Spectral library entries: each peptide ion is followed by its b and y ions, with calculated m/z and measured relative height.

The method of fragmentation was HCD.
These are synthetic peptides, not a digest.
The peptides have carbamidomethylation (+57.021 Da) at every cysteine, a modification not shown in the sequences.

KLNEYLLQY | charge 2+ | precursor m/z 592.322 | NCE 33
{182.0812, 48} [y1]
{242.1863, 2} [b2]
{310.1397, 13} [y2]
{324.6712, 2} [b5++]
{356.2292, 5} [b3]
{381.2133, 1} [b6++]
{423.2238, 3} [y3]
{437.7553, 1} [b7++]
{485.2718, 13} [b4]
{648.3351, 36} [b5]
{761.4192, 100} [b6]
{874.5033, 50} [b7]
{1002.5618, 11} [b8]

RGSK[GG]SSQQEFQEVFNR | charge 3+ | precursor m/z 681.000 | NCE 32
{175.1190, 27} [y1]
{289.1619, 15} [y2]
{301.1619, 7} [b3]
{423.2148, 13} [b7++]
{436.2303, 56} [y3]
{487.2441, 16} [b8++]
{535.2987, 52} [y4]
{543.2997, 13} [b4]
{551.7654, 17} [b9++]
{630.3318, 19} [b5]
{664.3413, 100} [y5]
{717.3638, 16} [b6]
{792.3999, 88} [y6]
{845.4224, 39} [b7]
{939.4683, 93} [y7]
{973.4810, 17} [b8]
{1068.5109, 50} [y8]
{1102.5236, 29} [b9]
{1196.5695, 27} [y9]

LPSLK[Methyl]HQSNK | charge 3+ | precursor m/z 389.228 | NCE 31
{147.1128, 12} [y1]
{211.1441, 4} [b2]
{261.1557, 10} [y2]
{298.1761, 3} [b3]
{348.1878, 13} [y3]
{378.2116, 6} [y6++]
{434.7536, 19} [y7++]
{476.2463, 6} [y4]
{478.2696, 100} [y8++]
{526.7960, 75} [y9++]
{613.3052, 11} [y5]
{755.4158, 8} [y6]
{868.4999, 3} [y7]
{955.5320, 7} [y8]

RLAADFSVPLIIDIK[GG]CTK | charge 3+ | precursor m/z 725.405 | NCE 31
{147.1128, 3} [y1]
{248.1605, 2} [y2]
{381.2007, 5} [b7++]
{382.2102, 3} [y5++]
{408.1911, 11} [y3]
{430.7349, 3} [b8++]
{479.2613, 10} [b9++]
{496.2657, 4} [y7++]
{527.2936, 11} [b5]
{535.8033, 3} [b10++]
{552.8077, 4} [y8++]
{592.3453, 2} [b11++]
{609.3497, 2} [y9++]
{648.8873, 1} [b12++]
{650.3290, 18} [y4]
{657.8762, 43} [y10++]
{674.3621, 8} [b6]
{707.4103, 1} [y11++]
{761.3940, 34} [b7]
{763.4131, 18} [y5]
{860.4625, 100} [b8]
{878.4400, 42} [y6]
{991.5241, 51} [y7]
{1070.5994, 25} [b10]
{1104.6082, 29} [y8]
{1183.6833, 9} [b11]
{1217.6923, 8} [y9]
{1296.7675, 1} [b12]
{1314.7450, 24} [y10]
{1411.7944, 2} [b13]

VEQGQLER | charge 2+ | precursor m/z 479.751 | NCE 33
{175.1190, 29} [y1]
{229.1183, 24} [b2]
{304.1616, 22} [y2]
{365.6957, 7} [y6++]
{417.2456, 19} [y3]
{545.3042, 8} [y4]
{602.3256, 69} [y5]
{730.3842, 100} [y6]
{859.4268, 39} [y7]

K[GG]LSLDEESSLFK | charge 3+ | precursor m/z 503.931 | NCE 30
{147.1128, 27} [y1]
{291.1683, 5} [y5++]
{294.1812, 48} [y2]
{336.1898, 4} [b5++]
{356.2292, 29} [b2]
{407.2653, 16} [y3]
{443.2613, 45} [b3]
{465.2324, 2} [b7++]
{494.2973, 30} [y4]
{556.3453, 29} [b4]
{581.3293, 100} [y5]
{671.3723, 48} [b5]
{710.3719, 57} [y6]
{800.4149, 37} [b6]
{839.4146, 22} [y7]
{929.4575, 5} [b7]
{954.4415, 26} [y8]
{1067.5255, 3} [y9]

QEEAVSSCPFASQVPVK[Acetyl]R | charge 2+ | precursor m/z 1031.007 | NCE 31
{175.1190, 11} [y1]
{258.1085, 14} [b2]
{345.2245, 8} [y2]
{387.1510, 18} [b3]
{458.1881, 20} [b4]
{541.3456, 100} [y4]
{557.2566, 8} [b5]
{640.4141, 15} [y5]
{644.2886, 2} [b6]
{731.3206, 2} [b7]
{768.4727, 7} [y6]
{855.5047, 29} [y7]
{926.5418, 15} [y8]
{1073.6102, 5} [y9]
{1170.6630, 80} [y10]
{1330.6936, 26} [y11]
{1417.7256, 21} [y12]
{1504.7577, 50} [y13]
{1603.8260, 10} [y14]
{1674.8632, 5} [y15]

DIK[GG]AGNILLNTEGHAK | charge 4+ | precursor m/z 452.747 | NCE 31
{147.1128, 21} [y1]
{218.1499, 10} [y2]
{229.1183, 27} [b2]
{271.1401, 9} [y5++]
{321.6639, 9} [y6++]
{355.2088, 10} [y3]
{378.6854, 15} [y7++]
{412.2303, 30} [y4]
{435.2274, 34} [y8++]
{471.2562, 16} [b3]
{491.7694, 25} [y9++]
{541.2729, 23} [y5]
{542.2933, 7} [b4]
{642.3206, 66} [y6]
{713.3577, 20} [b6]
{756.3635, 100} [y7]
{826.4418, 14} [b7]
{869.4476, 47} [y8]
{982.5316, 12} [y9]

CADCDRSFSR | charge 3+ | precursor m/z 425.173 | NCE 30
{175.1190, 8} [y1]
{232.0750, 4} [b2]
{262.1510, 5} [y2]
{326.6799, 21} [y5++]
{347.1020, 2} [b3]
{384.1934, 11} [y6++]
{409.2194, 4} [y3]
{464.2087, 59} [y7++]
{496.2514, 9} [y4]
{521.7222, 100} [y8++]
{557.2407, 78} [y9++]

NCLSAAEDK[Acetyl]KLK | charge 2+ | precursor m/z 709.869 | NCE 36
{147.1128, 6} [y1]
{275.0808, 83} [b2]
{388.1649, 22} [b3]
{388.2918, 7} [y3]
{558.3973, 17} [y4]
{673.4243, 6} [y5]
{802.4669, 16} [y6]
{873.5040, 28} [y7]
{944.5411, 31} [y8]
{1031.5731, 100} [y9]
{1144.6572, 28} [y10]

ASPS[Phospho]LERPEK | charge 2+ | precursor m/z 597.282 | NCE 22
{147.1128, 3} [y1]
{159.0764, 4} [b2]
{373.2082, 11} [y3]
{423.1275, 1} [b4]
{518.2472, 100} [y8++]
{529.3093, 6} [y4]
{561.7632, 7} [y9++]
{658.3519, 4} [y5]
{665.2542, 4} [b6]
{771.4359, 3} [y6]
{821.3553, 7} [b7]
{938.4343, 2} [y7]
{1035.4871, 3} [y8]
{1047.4507, 2} [b9]

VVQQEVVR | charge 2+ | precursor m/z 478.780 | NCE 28
{175.1190, 13} [y1]
{199.1441, 20} [b2]
{274.1874, 12} [y2]
{327.2027, 6} [b3]
{373.2558, 10} [y3]
{379.7114, 9} [y6++]
{429.2456, 2} [y7++]
{502.2984, 18} [y4]
{630.3569, 50} [y5]
{758.4155, 100} [y6]
{857.4839, 11} [y7]